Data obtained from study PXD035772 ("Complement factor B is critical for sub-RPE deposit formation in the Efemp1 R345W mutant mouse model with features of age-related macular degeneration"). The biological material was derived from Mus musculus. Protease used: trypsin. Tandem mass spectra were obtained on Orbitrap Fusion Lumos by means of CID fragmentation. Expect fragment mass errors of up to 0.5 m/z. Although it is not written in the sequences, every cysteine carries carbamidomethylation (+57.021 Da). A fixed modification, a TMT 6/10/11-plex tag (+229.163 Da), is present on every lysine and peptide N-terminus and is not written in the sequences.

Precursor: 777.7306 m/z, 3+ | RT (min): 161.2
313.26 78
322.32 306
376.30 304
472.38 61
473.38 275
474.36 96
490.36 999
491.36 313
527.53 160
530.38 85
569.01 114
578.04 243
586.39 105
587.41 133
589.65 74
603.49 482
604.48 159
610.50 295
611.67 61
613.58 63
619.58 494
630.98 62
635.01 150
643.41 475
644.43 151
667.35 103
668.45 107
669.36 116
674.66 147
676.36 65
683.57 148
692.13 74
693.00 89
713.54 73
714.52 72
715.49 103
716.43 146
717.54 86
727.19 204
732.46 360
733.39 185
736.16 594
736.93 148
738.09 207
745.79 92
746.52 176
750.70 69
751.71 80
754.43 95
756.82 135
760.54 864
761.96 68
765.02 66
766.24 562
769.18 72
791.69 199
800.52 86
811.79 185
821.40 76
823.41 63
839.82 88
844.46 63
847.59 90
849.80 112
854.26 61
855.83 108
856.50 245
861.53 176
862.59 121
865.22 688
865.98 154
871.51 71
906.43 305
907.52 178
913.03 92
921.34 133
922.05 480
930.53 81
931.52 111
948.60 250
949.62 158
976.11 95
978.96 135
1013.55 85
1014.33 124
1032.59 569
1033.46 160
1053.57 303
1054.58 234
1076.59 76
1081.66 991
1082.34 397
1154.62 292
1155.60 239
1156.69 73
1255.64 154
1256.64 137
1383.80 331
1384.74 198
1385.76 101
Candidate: EVEEW(kyn)FTTQSEELNK
Match confidence: 0.90
Other candidates: none
Modifications: oxidation to kynurenine on W5
Mass error: +0.7 ppm
Bonds covered: 12 of 14
From protein: Keratin, type I cuticular Ha4 (Krt34, Q9D646)
Position in protein: 242-256
Measured neutral mass: 2330.170 Da
Matched peaks: y1 at 376.30, y2-H2O at 472.38, y2-NH3 at 473.38, y2-NH3 iso1 at 474.36, y2 at 490.36, y2 iso1 at 491.36, b7-H2O++ at 569.01, b7++ at 578.04, y3-NH3 at 586.39, b3 at 587.41, y8++ at 589.65, y3 at 603.49, y3 iso1 at 604.48, b8-H2O++ at 619.58, y9-H2O++ at 630.98, b9-H2O++ at 683.57, y10++ at 713.54, y4-NH3 at 715.49, b4 at 716.43, b4 iso1 at 717.54, y4 at 732.46, y4 iso1 at 733.39, b10++ at 736.16, b11++ at 800.52, y5-NH3 at 844.46, y5 at 861.53, y5 iso1 at 862.59, b12++ at 865.22, b5 at 906.43, b5 iso1 at 907.52, y6-H2O at 930.53, y6-NH3 at 931.52, y6 at 948.60, y6 iso1 at 949.62, b6 at 1053.57, b6 iso1 at 1054.58, y7 at 1076.59, b7 at 1154.62, b7 iso1 at 1155.60, b8 at 1255.64, b8 iso1 at 1256.64, b9 at 1383.80, b9 iso1 at 1384.74